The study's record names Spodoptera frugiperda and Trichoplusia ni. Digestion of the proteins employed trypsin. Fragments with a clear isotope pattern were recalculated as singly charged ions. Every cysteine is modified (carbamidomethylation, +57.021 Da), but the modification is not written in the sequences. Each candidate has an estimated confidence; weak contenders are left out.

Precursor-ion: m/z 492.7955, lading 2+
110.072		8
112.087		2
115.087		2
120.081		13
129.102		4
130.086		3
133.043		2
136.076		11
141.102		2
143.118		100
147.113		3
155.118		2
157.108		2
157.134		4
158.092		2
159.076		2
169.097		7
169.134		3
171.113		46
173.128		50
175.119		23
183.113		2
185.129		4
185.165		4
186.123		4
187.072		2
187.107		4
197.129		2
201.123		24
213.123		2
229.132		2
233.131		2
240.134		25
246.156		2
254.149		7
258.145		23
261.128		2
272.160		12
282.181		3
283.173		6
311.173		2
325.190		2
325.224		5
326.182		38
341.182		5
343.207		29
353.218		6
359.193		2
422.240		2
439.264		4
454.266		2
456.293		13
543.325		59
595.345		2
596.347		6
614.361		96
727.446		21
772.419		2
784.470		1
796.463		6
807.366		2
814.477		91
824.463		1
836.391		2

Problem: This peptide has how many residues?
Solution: Residues: 10.

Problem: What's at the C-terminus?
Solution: R, that is, arginine.

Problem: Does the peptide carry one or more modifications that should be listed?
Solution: The answer is no.

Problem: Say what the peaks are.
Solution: 175.119: y1 +R; 246.156: y2 +A; 343.207: y3 +P; 456.293: y4 +L; 543.325: y5 +S; 614.361: y6 +A; 727.446: y7 +L; 814.477: y8 +S; 171.113: b2 +AV; 258.145: b3 +S; 157.108: y1-18; 158.092: y1-17; 229.132: y2-17; 326.182: y3-17; 439.264: y4-17; 596.347: y6-18; 796.463: y8-18; 240.134: b3-18; 353.218: b4-18; 143.118: a2; 141.102: internal PA-28; 157.134: internal LA-28; 159.076: internal AS; 169.097: internal PA; 173.128: internal SL-28; 183.113: internal SL-18; 185.129: internal LA; 187.107: internal VS; 201.123: internal SL; 254.149: internal SLA-18; 272.160: internal SLA; 282.181: internal LPA; 359.193: internal SLAS; 112.087: immonium R-17

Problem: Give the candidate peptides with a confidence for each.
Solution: AVSLASLPAR
Reliability: 99%

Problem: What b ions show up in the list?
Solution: b2 and b3.